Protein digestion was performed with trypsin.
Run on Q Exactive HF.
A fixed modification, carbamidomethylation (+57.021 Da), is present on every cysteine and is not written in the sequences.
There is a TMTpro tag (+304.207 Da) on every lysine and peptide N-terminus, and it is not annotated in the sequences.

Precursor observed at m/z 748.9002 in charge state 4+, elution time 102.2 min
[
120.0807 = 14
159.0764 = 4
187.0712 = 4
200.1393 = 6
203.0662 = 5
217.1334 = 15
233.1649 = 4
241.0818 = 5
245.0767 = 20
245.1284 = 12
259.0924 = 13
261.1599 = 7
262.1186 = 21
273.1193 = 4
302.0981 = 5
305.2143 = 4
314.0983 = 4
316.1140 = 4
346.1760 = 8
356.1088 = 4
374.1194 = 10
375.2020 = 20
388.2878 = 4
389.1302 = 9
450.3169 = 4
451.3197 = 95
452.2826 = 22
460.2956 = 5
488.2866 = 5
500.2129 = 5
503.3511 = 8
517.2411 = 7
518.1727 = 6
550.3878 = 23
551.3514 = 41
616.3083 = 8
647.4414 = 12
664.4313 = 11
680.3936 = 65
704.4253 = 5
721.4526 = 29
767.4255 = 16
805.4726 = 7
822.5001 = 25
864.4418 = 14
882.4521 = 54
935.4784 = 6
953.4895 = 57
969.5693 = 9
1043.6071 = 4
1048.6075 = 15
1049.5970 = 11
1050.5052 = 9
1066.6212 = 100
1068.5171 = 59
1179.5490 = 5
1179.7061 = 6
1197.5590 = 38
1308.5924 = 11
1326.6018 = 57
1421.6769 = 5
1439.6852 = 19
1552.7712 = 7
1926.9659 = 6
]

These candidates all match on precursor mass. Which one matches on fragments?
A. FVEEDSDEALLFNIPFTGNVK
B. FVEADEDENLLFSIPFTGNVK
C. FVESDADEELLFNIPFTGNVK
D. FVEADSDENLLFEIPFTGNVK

C, sequence FVESDADEELLFNIPFTGNVK. The number of matched b and y ions is 15 for A, 12 for B, 20 for C and 15 for D.

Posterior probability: 99%
Fragment ions:
mz,ion
120.0807,immonium F
159.0764,int. TG
187.0712,int. DA
203.0662,int. SD
217.1334,int. PF-CO
233.1649,int. LF-CO
241.0818,int. EE-H2O
245.0767,int. DE
245.1284,int. PF
259.0924,int. EE
261.1599,int. LF
262.1186,int. FN
273.1193,int. TGN
302.0981,int. DAD
305.2143,cleaved tag
316.1140,int. ADE
346.1760,int. PFT
356.1088,int. DEE-H2O
374.1194,int. DEE
375.2020,int. LFN
389.1302,int. SDAD
451.3197,y_1
452.2826,b_1
488.2866,int. LLFN
517.2411,int. PFTGN
550.3878,y_2
551.3514,b_2
616.3083,int. PFTGNV
664.4313,y_3
680.3936,b_3
704.4253,y_4-NH3
721.4526,y_4
767.4255,b_4
805.4726,y_5-NH3
822.5001,y_5
864.4418,b_5-H2O
882.4521,b_5
935.4784,b_6-H2O
953.4895,b_6
969.5693,y_6
1048.6075,y_7-H2O
1049.5970,y_7-NH3
1050.5052,b_7-H2O
1066.6212,y_7
1068.5171,b_7
1179.5490,b_8-H2O
1179.7061,y_8
1197.5590,b_8
1308.5924,b_9-H2O
1326.6018,b_9
1421.6769,b_10-H2O
1439.6852,b_10
1552.7712,b_11
1926.9659,b_14